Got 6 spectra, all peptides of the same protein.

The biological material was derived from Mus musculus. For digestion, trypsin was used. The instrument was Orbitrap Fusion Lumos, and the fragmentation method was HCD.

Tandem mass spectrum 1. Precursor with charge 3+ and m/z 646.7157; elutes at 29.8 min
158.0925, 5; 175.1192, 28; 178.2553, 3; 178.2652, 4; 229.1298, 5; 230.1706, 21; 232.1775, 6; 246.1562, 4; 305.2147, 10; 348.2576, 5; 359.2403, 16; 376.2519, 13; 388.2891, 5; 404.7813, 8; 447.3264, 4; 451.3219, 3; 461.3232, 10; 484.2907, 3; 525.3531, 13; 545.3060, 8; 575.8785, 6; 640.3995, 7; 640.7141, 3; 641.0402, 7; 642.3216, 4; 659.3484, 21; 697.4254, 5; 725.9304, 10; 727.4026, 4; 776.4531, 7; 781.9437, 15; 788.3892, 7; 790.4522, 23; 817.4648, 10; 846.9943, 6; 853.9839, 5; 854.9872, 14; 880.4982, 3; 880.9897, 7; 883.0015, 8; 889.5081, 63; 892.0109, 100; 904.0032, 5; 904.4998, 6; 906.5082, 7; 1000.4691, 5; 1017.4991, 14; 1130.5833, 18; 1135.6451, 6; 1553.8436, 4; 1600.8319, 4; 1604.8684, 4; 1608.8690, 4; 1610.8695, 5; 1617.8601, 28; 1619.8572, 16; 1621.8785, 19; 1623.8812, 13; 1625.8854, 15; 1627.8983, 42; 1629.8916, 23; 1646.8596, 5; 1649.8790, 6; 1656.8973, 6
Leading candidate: [+304.2071]-AK[+304.2071]LQTENGELAR, probability 99%
Annotated peaks:
175.12,y1
246.16,y2
359.24,y3
545.31,y5
659.35,y6
788.39,y7
1017.50,y9
1130.58,y10
781.94,y11^2
376.25,b1
404.78,b2^2
461.32,b3^2
525.35,b4^2
575.88,b5^2
640.40,b6^2
697.43,b7^2
725.93,b8^2
790.45,b9^2
846.99,b10^2
158.09,y1-NH3
229.13,y2-NH3
642.32,y6-NH3
1000.47,y9-NH3
348.26,a1
640.71,parent-H2O^3
641.04,parent-NH3^3
305.21,whole tag

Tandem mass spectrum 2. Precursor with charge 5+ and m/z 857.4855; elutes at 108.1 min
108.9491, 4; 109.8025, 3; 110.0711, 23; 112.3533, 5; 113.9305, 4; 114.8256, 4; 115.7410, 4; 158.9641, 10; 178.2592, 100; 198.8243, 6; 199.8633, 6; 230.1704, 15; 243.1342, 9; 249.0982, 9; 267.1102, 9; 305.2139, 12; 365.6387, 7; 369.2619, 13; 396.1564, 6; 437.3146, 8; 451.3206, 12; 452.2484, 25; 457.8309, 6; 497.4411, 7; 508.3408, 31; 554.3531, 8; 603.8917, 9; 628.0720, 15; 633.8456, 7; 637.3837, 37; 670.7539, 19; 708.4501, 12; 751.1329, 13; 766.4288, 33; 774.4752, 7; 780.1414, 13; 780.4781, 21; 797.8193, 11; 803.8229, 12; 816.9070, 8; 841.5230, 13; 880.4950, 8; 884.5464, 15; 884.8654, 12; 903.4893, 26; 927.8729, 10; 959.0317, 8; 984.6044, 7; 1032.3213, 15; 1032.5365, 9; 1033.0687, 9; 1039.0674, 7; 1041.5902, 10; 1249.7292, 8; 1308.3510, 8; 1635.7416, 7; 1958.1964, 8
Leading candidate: [+304.2071]-K[+304.2071]QLEVEK[+304.2071]LELQSALEEAEASLEHEEGK[+304.2071], probability 99%
Annotated peaks:
451.32,y1
508.34,y2
637.38,y3
766.43,y4
903.49,y5
452.25,y5^2
1032.54,y6
816.91,y12^2
369.26,b1^2
554.35,b4^2
603.89,b5^2
670.75,b9^3
708.45,b10^3
751.13,b11^3
780.14,b12^3
803.82,b13^3
841.52,b14^3
243.13,int LE
249.10,int EH-H2O
267.11,int EH
110.07,immonium H
305.21,whole tag
780.48,b12^3 isotope

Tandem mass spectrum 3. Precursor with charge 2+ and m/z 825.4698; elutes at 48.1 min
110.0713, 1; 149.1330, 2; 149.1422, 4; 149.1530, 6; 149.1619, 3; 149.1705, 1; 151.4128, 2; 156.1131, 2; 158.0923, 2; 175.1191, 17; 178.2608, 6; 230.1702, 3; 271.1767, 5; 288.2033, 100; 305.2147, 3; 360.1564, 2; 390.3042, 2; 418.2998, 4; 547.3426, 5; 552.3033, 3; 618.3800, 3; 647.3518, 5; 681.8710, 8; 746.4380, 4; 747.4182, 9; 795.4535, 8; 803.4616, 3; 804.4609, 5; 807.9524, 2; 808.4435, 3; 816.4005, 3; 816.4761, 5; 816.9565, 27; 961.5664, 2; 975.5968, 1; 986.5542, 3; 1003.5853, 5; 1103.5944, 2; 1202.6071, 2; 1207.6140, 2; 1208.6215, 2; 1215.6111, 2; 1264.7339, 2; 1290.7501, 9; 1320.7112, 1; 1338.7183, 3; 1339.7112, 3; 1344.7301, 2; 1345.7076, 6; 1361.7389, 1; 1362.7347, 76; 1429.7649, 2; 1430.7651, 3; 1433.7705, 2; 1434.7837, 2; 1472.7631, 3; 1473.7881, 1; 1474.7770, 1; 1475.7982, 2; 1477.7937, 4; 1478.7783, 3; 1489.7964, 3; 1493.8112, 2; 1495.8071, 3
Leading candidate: [+304.2071]-LEAQTRPFDIR, probability 99%
Annotated peaks:
175.12,y1
288.20,y2
647.35,y5
803.46,y6
1103.59,y9
552.30,y9^2
418.30,b1
547.34,b2
618.38,b3
746.44,b4
1003.59,b6
1362.73,b9
681.87,b9^2
158.09,y1-NH3
271.18,y2-NH3
1215.61,y10-NH3
986.55,b6-NH3
1344.73,b9-H2O
1345.71,b9-NH3
390.30,a1
975.60,a6
816.96,parent-NH3^2
360.16,int PFD
305.21,whole tag

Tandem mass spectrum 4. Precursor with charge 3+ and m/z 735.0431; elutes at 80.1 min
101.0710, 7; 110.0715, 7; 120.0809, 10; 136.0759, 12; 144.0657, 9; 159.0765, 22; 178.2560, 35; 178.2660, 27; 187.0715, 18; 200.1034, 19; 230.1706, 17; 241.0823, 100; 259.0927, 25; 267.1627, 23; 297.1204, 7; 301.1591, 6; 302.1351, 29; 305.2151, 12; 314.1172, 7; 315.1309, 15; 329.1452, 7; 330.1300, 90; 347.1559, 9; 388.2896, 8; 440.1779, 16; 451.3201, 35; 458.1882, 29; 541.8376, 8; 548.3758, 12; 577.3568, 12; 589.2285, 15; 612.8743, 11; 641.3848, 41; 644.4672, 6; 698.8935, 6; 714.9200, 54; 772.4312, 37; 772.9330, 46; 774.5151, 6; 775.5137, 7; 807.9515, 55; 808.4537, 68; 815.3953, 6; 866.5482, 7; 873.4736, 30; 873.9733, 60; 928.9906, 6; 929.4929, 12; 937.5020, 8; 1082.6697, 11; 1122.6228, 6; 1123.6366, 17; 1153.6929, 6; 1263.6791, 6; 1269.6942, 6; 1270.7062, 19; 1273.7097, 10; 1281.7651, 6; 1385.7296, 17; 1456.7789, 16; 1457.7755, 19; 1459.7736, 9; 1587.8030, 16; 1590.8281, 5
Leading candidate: [+42.0106]-TDAQMADFGAAAQYLRK[+304.2071], probability 99%
Annotated peaks:
451.32,y1
1082.67,y6
541.84,y6^2
1153.69,y7
577.36,y7^2
612.87,y8^2
1281.77,y9
641.38,y9^2
714.92,y10^2
772.43,y11^2
807.95,y12^2
873.47,y13^2
937.50,y14^2
144.07,b1
259.09,b2
330.13,b3
458.19,b4
589.23,b5
866.55,y4-NH3
928.99,y14-NH3^2
241.08,b2-H2O
440.18,b4-H2O
302.14,a3
159.08,int DA-CO
187.07,int DA
200.10,int AQ
315.13,int DAQ
101.07,immonium Q
120.08,immonium F
136.08,immonium Y
305.22,whole tag
772.93,y11^2 isotope
808.45,y12^2 isotope
873.97,y13^2 isotope
929.49,y14-NH3^2 isotope

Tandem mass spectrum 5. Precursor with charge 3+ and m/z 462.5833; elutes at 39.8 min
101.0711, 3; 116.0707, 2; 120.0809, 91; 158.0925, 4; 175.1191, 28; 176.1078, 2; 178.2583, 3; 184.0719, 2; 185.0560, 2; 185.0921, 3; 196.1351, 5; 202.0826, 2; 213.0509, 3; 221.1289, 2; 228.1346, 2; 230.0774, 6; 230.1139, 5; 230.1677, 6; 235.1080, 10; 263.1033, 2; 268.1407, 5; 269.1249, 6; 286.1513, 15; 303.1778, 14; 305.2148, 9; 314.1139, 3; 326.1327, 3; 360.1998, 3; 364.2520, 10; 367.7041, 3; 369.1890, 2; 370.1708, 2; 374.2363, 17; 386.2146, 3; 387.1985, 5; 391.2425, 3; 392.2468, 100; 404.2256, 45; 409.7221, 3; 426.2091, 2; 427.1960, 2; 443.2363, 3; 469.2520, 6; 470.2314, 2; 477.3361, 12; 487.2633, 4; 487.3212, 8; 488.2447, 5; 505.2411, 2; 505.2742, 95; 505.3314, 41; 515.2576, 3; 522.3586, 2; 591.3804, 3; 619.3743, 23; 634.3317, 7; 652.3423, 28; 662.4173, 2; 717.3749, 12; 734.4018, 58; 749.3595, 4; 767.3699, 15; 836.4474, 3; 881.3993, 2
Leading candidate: [+304.2071]-SLNDFTTQR, probability 99%
Annotated peaks:
175.12,y1
303.18,y2
404.23,y3
505.27,y4
652.34,y5
767.37,y6
392.25,b1
505.33,b2
619.37,b3
734.40,b4
158.09,y1-NH3
286.15,y2-NH3
386.21,y3-H2O
387.20,y3-NH3
487.26,y4-H2O
488.24,y4-NH3
634.33,y5-H2O
749.36,y6-H2O
487.32,b2-H2O
717.37,b4-NH3
364.25,a1
477.34,a2
591.38,a3
202.08,int ND-CO
228.13,int LN
230.08,int ND
230.11,int TQ
235.11,int DF-CO
263.10,int DF
101.07,immonium Q
120.08,immonium F
305.21,whole tag

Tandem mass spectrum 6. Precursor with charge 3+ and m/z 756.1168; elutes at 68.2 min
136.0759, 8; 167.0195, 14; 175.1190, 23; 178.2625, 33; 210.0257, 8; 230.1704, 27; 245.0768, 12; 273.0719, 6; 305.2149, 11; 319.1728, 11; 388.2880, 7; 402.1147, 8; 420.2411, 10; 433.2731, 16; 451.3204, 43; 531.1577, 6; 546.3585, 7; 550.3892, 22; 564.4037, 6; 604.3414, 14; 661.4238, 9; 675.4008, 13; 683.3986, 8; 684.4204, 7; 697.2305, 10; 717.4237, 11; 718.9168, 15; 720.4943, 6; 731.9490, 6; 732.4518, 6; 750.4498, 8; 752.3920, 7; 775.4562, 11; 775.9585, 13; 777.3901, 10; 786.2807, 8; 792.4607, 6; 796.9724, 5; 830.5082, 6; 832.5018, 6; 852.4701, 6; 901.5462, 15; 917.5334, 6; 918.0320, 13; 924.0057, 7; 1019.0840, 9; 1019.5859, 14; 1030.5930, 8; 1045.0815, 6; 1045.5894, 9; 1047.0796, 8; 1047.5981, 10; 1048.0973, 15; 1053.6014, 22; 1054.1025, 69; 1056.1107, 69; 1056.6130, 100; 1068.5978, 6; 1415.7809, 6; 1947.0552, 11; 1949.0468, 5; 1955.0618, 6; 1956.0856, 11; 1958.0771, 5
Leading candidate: [+304.2071]-QLEEK[+304.2071]EALISQLTR, probability 99%
Annotated peaks:
175.12,y1
604.34,y5
717.42,y6
830.51,y7
901.55,y8
1030.59,y9
731.95,y10^2
917.53,y13^2
433.27,b1
546.36,b2
675.40,b3
683.40,b6^2
718.92,b7^2
775.46,b8^2
852.47,y12-NH3^2
305.21,whole tag
732.45,y10^2 isotope
775.96,b8^2 isotope

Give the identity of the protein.
Myosin-6 (Myh6, Q02566).